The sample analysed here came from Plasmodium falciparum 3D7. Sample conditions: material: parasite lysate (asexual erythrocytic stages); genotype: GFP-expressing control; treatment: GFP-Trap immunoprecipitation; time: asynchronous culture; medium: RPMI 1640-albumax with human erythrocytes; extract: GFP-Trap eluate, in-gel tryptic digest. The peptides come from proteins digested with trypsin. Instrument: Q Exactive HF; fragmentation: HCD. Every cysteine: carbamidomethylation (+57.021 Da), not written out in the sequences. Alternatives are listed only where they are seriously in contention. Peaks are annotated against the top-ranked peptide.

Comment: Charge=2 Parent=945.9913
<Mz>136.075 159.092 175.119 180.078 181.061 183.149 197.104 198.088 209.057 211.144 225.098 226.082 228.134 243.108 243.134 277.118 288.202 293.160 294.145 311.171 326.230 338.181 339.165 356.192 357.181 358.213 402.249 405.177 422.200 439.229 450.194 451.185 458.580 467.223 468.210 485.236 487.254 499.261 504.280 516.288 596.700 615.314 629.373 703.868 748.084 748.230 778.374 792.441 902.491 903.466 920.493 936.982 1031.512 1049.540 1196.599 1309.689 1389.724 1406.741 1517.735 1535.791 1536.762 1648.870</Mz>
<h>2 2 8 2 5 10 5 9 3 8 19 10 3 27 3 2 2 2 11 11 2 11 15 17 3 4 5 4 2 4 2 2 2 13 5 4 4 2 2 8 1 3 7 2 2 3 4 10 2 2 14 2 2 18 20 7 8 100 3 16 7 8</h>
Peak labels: 175.119 (y1+ +R), 288.202 (y2+ +L), 402.249 (y3+ +N), 516.288 (y4+ +N), 629.373 (y5+ +I), 792.441 (y6+ +Y), 920.493 (y7+ +Q), 1049.540 (y8+ +E), 1196.599 (y9+ +F), 1309.689 (y10+ +L), 1406.741 (y11+ +P), 703.868 (y11++), 1535.791 (y12+ +E), 1648.870 (y13+ +L), 243.108 (b2+ +QN), 356.192 (b3+ +L), 485.236 (b4+ +E), 499.261 (y4-NH3+), 903.466 (y7-NH3+), 1389.724 (y11-NH3+), 225.098 (b2-H2O+), 226.082 (b2-NH3+), 338.181 (b3-H2O+), 339.165 (b3-NH3+), 467.223 (b4-H2O+), 468.210 (b4-NH3+), 936.982 (precursor-H2O++), 183.149 (internal PL-CO), 211.144 (internal PL), 228.134 (internal NL), 243.134 (internal LE), 277.118 (internal FE), 358.213 (internal PLF), 405.177 (internal FEQ), 487.254 (internal EPLF), 615.314 (internal PLFEQ), 778.374 (internal PLFEQY), 136.075 (immonium Y)
Proposed peptides:
* QNLEPLFEQYINNLR (99%)
Molecular formula: C85H131N23O26 | Calculated monoisotopic mass: 1889.9636 Da | Matched intensity: 82% | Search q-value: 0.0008 | Measured neutral mass: 1889.968 Da